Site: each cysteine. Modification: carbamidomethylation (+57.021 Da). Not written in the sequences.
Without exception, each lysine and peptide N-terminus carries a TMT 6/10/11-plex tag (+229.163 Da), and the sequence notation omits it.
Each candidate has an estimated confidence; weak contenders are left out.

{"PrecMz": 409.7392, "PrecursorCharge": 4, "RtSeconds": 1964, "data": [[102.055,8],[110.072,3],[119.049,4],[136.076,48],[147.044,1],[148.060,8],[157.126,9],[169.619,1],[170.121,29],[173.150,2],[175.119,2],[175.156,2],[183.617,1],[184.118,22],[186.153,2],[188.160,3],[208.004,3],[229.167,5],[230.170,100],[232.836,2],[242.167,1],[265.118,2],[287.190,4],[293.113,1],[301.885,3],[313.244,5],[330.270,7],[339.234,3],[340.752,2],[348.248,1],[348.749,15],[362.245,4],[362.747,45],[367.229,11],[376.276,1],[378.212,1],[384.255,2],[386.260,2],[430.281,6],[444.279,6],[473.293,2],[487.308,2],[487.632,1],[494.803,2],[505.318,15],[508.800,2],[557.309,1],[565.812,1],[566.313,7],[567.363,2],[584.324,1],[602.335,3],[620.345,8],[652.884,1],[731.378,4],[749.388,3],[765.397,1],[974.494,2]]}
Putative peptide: HKYEN(deam)KE
Conf.: 0.99
Not ruled out: none close
Modifications: deamidation on N5 | Elemental formula: C65[13C]12H121N14[15N]3O21 | Error: +2.5 ppm | Source protein: Cytochrome b-c1 complex subunit 9 (Uqcr10, Q8R1I1) | Order taken from the database: none
Interpreted peaks:
ion	m/z
y1	148.060
y2	505.318
y3	620.345
y4	749.388
b1	367.229
b1²⁺	184.118
b2²⁺	362.747
b2³⁺	242.167
b3²⁺	444.279
b4²⁺	508.800
b5²⁺	566.313
y2-H2O	487.308
y3-H2O	602.335
y4-H2O	731.378
b5-H2O²⁺	557.309
a1	339.234
YE-CO internal	265.118
YE internal	293.113
N(deam)K internal	473.293
KYEN(deam) internal	765.397
Imm-E	102.055
Imm-H	110.072
Imm-Y	136.076
whole tag	230.170

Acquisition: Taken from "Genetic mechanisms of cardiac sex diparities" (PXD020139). The biological source of the sample is Mus musculus. Recorded for this sample: material: heart; mixed conditions: sexes and strains or genotypes in one TMT set; fraction: 3. The enzyme used for digestion was trypsin. MS instrument: Q Exactive HF | fragmentation: HCD.